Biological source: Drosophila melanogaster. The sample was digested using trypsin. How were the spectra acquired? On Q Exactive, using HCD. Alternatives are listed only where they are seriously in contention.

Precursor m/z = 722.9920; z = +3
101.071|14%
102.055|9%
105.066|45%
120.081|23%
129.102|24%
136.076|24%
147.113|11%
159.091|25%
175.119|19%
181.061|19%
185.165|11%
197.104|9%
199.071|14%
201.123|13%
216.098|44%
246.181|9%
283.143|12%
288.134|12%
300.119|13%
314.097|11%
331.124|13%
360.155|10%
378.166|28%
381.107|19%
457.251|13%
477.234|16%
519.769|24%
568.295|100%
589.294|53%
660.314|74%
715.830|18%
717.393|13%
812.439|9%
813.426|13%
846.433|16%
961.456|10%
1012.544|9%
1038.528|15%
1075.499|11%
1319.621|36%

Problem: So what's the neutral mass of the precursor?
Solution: Subtract 1.00728 from the m/z and multiply the result by 3: 2165.954 Da.

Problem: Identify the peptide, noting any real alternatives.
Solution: SQDTTWEPFNDEKPSTER [almost certain]

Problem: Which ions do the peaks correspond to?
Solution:
ion	m/z
y(11)²⁺	660.314
y(5)	589.294
b(2)	216.098
y(11)	1319.621
imm(W)	159.091
imm(F)	120.081
y(1)	175.119
y(12)-H2O²⁺	715.830
y(7)	846.433
b(2)-NH3	199.071
imm(Q)	101.071
b(3)	331.124
y(6)	717.393
internal TW	288.134
y(9)	1075.499
b(3)-NH3	314.097
y(8)	961.456
imm(E)	102.055